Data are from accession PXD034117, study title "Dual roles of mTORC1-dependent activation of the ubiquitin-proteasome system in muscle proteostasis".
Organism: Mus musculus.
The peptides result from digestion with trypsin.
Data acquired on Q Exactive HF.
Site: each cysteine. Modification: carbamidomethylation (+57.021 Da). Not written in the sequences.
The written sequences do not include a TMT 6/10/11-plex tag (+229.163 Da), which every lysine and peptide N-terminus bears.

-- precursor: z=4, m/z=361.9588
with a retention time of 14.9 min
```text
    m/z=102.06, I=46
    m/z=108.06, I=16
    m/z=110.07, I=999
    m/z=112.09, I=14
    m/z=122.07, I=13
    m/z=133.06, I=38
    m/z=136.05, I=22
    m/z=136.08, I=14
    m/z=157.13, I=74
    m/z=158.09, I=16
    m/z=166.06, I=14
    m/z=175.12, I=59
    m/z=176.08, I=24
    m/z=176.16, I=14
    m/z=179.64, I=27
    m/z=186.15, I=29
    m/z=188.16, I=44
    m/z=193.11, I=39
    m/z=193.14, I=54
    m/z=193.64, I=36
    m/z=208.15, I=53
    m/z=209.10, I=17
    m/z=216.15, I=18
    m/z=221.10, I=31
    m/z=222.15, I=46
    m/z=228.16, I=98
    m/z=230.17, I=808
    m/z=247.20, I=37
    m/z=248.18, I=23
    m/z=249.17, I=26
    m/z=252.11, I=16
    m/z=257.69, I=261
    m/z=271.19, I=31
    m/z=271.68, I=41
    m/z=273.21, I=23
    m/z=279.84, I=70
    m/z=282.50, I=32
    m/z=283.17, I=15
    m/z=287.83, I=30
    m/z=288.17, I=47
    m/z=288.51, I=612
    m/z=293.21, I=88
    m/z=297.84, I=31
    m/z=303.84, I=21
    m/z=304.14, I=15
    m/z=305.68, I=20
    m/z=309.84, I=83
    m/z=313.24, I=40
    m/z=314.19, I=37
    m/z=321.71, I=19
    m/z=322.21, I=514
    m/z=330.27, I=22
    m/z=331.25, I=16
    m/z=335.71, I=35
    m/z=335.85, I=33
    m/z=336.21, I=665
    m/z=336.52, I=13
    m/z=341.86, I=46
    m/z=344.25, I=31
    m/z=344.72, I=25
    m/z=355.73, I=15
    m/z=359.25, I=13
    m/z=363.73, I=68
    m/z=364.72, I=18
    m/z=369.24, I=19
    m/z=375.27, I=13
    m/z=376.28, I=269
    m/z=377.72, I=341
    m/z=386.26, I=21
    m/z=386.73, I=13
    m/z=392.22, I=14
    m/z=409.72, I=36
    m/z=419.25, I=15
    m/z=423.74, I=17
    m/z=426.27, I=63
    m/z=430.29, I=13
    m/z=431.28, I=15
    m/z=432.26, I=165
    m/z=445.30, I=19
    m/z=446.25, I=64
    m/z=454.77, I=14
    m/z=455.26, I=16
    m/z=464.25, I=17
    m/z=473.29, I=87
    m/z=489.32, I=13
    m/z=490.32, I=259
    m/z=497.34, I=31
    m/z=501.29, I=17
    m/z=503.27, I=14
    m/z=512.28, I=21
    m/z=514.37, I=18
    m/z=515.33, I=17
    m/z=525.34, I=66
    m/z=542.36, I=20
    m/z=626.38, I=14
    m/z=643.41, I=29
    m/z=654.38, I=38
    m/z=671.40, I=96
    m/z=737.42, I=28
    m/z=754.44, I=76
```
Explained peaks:
376.28 → y1 +K
490.32 → y2 +N
314.19 → y3^2 +H
193.64 → b1^2 +R
222.15 → b2^2 +G
542.36 → b3 +V
271.68 → b3^2
671.40 → b4 +E
336.21 → b4^2
409.72 → b5^2 +M(+15.99)
359.25 → y1-17
473.29 → y2-17
305.68 → y3-17^2
426.27 → b2-17
525.34 → b3-17
654.38 → b4-17
754.44 → b5-64
514.37 → a3
643.41 → a4
102.06 → imm(E)
110.07 → imm(H)
112.09 → imm(R-17)
230.17 → tag ion
Top candidate: RGVEM(+15.99)HNK
Match confidence: 99%
Theoretical neutral mass: 1443.8022 Da
Matched intensity: 49%
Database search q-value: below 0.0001
Organism: Mus musculus
Neutral mass: 1443.806 Da
Order not fixed by the main ion series: none